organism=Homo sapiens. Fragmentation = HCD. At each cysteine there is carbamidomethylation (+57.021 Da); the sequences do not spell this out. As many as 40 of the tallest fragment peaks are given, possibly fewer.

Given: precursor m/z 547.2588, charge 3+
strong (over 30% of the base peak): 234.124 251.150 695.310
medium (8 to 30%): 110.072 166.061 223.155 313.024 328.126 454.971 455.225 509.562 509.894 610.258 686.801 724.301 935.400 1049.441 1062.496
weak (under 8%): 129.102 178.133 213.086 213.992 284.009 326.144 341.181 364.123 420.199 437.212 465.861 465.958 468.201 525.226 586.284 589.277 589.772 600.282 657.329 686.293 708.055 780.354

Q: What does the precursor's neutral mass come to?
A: The value is 1638.755 Da, the product of (m/z − 1.00728) and 3.

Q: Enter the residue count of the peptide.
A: 15 amino acid residues.

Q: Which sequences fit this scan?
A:
* LHPDKNPNNPNAHGD: 0.99

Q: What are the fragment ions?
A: 328.126 (y(3)+ +HGD), 610.258 (y(6)+ +PNA), 724.301 (y(7)+ +N), 935.400 (y(9)+ +PN), 468.201 (y(9)++), 1049.441 (y(10)+ +N), 525.226 (y(10)++), 589.277 (y(11)++ +K), 695.310 (y(13)++ +PD), 509.562 (y(14)+++ +H), 251.150 (b(2)+ +LH), 686.801 (y(13)-NH3++), 223.155 (a(2)+), 213.086 (int. PD), 326.144 (int. NPN), 341.181 (int. PDK), 420.199 (int. PNAH), 455.225 (int. PDKN), 110.072 (imm H), 509.894 (y(14)+++ isotope)